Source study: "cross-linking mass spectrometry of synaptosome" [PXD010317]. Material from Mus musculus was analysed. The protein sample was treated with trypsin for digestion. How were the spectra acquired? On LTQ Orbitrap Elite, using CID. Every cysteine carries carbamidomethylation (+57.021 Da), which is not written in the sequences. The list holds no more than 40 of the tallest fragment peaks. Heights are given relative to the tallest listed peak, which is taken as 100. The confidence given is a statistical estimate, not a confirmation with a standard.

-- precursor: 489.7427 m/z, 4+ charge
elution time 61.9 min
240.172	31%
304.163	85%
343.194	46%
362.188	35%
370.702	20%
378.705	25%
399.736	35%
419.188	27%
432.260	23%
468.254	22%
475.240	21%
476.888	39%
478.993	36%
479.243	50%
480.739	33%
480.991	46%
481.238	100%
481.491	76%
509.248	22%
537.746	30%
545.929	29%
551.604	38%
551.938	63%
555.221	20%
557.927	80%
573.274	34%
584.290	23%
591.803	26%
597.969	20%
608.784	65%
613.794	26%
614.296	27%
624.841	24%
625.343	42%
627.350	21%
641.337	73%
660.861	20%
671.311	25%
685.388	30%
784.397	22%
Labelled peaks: no ion series assigned
Ranking: not identified
Measured neutral mass: 1954.942 Da